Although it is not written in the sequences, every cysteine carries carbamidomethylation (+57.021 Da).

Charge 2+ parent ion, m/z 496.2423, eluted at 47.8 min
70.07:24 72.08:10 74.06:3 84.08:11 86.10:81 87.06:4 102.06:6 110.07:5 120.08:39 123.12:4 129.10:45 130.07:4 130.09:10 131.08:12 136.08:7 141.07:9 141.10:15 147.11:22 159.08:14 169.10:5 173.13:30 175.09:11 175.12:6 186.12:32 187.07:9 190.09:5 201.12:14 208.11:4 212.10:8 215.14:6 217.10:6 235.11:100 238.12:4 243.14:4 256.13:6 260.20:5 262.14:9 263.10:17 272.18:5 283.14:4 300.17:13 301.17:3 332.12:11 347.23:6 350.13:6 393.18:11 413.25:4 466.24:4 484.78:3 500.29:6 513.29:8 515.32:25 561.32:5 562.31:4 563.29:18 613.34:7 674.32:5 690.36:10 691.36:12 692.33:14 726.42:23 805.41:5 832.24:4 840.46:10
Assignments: 84.08 Imm-K-NH3, 86.10 Imm-L/I, 102.06 Imm-E, 129.10 y1-H2O, 130.09 y1-NH3, 147.11 y1, 159.08 a2, 187.07 b2, 262.14 y2, 393.18 y3, 563.29 y5, 674.32 y6-H2O, 692.33 y6, 805.41 y7
Peptide candidates:
1) ADIEGIMDK, probability 0.99
Calculated monoisotopic mass: 990.4692 Da
Precursor error: +0.9 ppm
Matched intensity: 31%
Bond coverage: 6 of 8
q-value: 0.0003
Species: Ectocarpus siliculosus
Another precursor seems to contribute: DFSIGKNPNPASIK/3 at m/z 496.60, with 260.20 y2, 263.10 b2, 347.23 y3, 350.13 b3, 515.32 y5, 726.42 y7, 840.46 y8

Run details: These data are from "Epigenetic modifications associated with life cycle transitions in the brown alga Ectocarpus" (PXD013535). Organism(s): Ectocarpus siliculosus. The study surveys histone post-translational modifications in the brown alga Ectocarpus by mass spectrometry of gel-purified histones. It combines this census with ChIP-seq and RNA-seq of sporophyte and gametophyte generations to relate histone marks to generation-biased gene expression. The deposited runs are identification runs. Experimental condition: strain: Ec32; material: histones from isolated nuclei; extract: acid-extracted histones, SDS-PAGE gel band, protease digest. Enzyme used for proteolysis: trypsin. How were the spectra acquired? On Q Exactive HF-X, using HCD.